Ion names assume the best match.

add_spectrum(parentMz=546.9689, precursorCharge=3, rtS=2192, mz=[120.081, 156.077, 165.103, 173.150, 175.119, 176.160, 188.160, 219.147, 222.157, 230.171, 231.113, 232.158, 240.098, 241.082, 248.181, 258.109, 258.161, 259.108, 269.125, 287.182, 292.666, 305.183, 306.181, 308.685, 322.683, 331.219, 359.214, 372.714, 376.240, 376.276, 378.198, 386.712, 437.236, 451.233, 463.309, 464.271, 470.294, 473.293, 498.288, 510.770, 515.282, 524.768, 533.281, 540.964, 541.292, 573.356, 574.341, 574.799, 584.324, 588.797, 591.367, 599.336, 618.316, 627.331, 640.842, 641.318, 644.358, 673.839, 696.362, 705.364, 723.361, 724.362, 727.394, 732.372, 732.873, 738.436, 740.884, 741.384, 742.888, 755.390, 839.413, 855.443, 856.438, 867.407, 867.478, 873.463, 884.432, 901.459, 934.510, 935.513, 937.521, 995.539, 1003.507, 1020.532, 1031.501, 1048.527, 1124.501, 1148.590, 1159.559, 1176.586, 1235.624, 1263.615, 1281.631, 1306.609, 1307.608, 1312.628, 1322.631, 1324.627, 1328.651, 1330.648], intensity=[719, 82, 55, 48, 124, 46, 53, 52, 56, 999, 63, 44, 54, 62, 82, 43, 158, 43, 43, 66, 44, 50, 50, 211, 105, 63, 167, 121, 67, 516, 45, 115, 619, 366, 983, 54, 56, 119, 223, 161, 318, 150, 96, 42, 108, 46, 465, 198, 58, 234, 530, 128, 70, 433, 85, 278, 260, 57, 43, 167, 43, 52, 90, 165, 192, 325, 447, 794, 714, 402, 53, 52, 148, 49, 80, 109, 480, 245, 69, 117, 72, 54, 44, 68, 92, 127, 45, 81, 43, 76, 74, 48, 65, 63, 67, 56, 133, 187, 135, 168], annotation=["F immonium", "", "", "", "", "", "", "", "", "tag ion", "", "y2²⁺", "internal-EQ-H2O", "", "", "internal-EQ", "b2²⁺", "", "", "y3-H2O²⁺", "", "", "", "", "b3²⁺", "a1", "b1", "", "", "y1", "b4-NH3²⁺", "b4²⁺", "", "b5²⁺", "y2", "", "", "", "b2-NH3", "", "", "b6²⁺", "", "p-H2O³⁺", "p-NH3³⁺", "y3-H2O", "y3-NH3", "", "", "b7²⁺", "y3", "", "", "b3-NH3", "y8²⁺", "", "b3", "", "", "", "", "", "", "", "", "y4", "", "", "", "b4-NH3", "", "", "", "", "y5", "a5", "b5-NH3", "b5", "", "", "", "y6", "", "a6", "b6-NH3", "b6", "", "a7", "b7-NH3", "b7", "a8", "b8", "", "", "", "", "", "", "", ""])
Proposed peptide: [+229.1629]-EREQEFQSK[+229.1629] [confident, 99%]
Molecular formula: C65[13C]8H117N17[15N]2O23
Precursor mass error: +4.3 ppm
Intensity explained: 54%
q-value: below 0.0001
Species: Mus musculus
Residues the ladder does not order: none

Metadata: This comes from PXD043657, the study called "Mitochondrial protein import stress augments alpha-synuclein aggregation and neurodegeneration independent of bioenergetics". Sampled organism(s): Mus musculus. The sample: material: spinal cord, Triton X-100 insoluble fraction; extract: 0.5% Triton X-100 insoluble fraction. The peptides come from proteins digested with trypsin. Mass spectrometer used: Orbitrap Fusion Lumos.